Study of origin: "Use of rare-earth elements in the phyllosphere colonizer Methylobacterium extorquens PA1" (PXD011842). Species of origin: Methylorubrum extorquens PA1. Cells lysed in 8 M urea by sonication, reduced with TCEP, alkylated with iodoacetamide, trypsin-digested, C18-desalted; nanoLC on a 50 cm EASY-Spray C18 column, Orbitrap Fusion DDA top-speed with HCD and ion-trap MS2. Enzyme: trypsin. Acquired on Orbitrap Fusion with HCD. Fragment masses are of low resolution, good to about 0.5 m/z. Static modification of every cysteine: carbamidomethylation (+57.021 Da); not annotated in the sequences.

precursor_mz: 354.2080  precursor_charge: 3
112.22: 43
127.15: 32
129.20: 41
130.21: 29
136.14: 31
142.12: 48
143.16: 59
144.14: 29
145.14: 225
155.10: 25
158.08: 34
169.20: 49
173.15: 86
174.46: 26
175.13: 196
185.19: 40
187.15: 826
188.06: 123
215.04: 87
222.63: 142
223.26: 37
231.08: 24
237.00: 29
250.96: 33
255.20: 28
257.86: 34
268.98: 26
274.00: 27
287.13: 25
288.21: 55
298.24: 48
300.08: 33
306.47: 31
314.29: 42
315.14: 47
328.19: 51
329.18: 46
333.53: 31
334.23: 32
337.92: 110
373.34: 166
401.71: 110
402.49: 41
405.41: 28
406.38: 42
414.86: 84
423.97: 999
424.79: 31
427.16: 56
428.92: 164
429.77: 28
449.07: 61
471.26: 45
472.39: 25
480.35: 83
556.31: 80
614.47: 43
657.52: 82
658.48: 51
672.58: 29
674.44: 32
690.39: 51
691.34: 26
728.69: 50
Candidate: TLTATEIRR - confident, 99%
Mods: none; Theoretical neutral mass: 1059.6037 Da; Share of listed intensity explained: 53%; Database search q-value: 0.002; Measured neutral mass: 1059.602 Da; Residues whose order the peaks leave open: T5-E6, I7-R8
Ion assignments: 175.13 = y1 | 187.15 = a2 | 215.04 = b2 | 222.63 = y3²⁺ | 288.21 = a3 | 337.92 = y5²⁺ | 373.34 = y6²⁺ | 414.86 = y7-H2O²⁺ | 423.97 = y7²⁺ | 480.35 = y8²⁺ | 556.31 = y4-NH3 | 674.44 = y5